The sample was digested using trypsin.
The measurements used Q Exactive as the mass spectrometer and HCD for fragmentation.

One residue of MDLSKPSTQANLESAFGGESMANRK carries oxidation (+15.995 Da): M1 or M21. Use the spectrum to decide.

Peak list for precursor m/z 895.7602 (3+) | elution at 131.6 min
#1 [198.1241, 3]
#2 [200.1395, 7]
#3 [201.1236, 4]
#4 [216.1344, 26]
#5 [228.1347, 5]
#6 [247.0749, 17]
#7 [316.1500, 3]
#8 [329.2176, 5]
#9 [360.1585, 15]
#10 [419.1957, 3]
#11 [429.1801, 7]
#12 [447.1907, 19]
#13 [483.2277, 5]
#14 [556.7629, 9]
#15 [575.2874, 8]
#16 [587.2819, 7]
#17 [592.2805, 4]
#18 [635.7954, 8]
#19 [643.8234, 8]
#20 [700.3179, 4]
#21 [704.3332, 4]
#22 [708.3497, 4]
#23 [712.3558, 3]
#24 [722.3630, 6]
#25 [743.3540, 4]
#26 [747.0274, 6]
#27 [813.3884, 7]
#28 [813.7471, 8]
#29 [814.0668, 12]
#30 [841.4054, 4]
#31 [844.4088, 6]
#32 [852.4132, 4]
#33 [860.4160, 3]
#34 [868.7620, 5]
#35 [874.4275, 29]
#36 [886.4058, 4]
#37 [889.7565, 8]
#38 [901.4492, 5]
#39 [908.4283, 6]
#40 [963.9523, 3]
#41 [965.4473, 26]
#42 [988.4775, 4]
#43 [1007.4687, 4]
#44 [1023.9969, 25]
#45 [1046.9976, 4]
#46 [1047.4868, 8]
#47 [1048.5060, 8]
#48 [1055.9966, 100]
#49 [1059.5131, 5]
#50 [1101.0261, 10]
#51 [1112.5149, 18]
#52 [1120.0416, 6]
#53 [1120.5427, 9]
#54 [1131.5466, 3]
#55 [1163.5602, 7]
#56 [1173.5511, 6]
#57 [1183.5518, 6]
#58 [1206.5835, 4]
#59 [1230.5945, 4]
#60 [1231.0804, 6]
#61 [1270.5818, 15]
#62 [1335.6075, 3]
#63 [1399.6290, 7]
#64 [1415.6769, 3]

Modified at M21: MDLSKPSTQANLESAFGGESM(ox)ANRK. For b4 at 447.1907, y9 at 965.4473 and y20^2 at 1055.9966, M21 gives a match and placement on M1 gives none.

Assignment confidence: very high
Peak identities: 1055.9966 [y20^2]; 874.4275 [precursor-64^3]; 965.4473 [y9]; 216.1344 [int SK]; 1023.9969 [y20-64^2]; 447.1907 [b4]; 1112.5149 [y10]; 247.0749 [b2]; 1270.5818 [y12]; 360.1585 [b3]; 1120.5427 [y21^2 13C]; 556.7629 [y10^2]; 575.2874 [b5]; 889.7565 [precursor-18^3]; 643.8234 [b12^2]; 635.7954 [y12^2]; 1047.4868 [y20-17^2]; 587.2819 [b11^2]; 1399.6290 [y13]; 429.1801 [b4-18]; 1163.5602 [y22^2]; 200.1395 [int NL-28]; 908.4283 [y8]; 722.3630 [y6]; 1183.5518 [y11]; 1120.0416 [y21^2]; 1173.5511 [b11]; 901.4492 [y9-64]; 228.1347 [int NL]; 483.2277 [y9^2]; 329.2176 [int LSK]; 1059.5131 [b10]; 743.3540 [b14-17^2]; 1046.9976 [y20-18^2]; 201.1236 [int LS]; 1007.4687 [y19^2]; 592.2805 [y11^2]; 1206.5835 [y12-64]; 700.3179 [y13^2]; 988.4775 [b9]; 708.3497 [b13^2]; 198.1241 [int SK-18]; 860.4160 [b8]; 419.1957 [a4]; 1415.6769 [b13]; 316.1500 [int DLS]; 963.9523 [y18^2]